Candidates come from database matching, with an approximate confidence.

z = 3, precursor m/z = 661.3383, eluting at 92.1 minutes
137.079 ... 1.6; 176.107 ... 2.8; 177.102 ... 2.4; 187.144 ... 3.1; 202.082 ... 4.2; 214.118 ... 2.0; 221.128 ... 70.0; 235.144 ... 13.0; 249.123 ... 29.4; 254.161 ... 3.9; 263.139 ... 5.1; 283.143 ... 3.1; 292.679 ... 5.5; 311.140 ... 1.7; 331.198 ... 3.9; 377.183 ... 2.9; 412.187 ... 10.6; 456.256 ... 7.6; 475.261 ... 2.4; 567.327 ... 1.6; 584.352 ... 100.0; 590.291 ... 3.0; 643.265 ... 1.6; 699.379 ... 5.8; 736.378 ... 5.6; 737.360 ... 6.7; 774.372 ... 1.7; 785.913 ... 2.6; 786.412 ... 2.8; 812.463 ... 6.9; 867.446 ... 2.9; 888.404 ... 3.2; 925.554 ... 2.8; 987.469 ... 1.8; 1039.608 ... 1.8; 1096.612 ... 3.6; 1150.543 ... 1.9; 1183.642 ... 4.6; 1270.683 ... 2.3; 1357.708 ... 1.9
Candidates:
1) TFYVNSSSGNILDPRPSK (almost certain, 99%)
Chemical formula: C87H136N24O29
Theoretical neutral mass: 1980.9905 Da
Precursor error: +1.3 ppm
Share of listed intensity explained: 88%
Bond coverage: 12 of 17
Fragment ions:
584.35	y(5)
221.13	a(2)
249.12	b(2)
235.14	internal-YV-CO
412.19	b(3)
812.46	y(7)
699.38	y(6)
736.38	y(14)^2+
292.68	y(5)^2+
263.14	internal-YV
1183.64	y(11)
202.08	internal-NS
254.16	internal-PR
331.20	y(3)
1096.61	y(10)
283.14	internal-FY-CO
377.18	internal-YVN
867.45	y(16)^2+
925.55	y(8)
786.41	y(15)^2+ isotope
785.91	y(15)^2+
1270.68	y(12)
214.12	internal-VN
1357.71	y(13)
311.14	internal-FY
567.33	y(5)-NH3

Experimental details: Sample source (organism): Arabidopsis thaliana. The study asks which proteins are near the Arabidopsis FRIENDLY (FMT) protein during translation, using TurboID proximity labelling. Seedlings expressing Turbo-FMT or the Turbo-YFP control were labelled with biotin, with or without prior cycloheximide to block translation. Biotinylated proteins were purified and identified by LC-MS/MS. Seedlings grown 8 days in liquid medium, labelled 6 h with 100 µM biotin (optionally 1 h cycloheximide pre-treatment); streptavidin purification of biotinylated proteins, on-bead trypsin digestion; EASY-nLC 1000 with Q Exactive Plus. Conditions of this sample: material: seedlings; time: 8 days growth, 6 h biotin labelling; medium: liquid medium; extract: streptavidin-purified biotinylated proteins, on-bead trypsin digest. Cleaved with trypsin. The instrument in this experiment was Q Exactive Plus.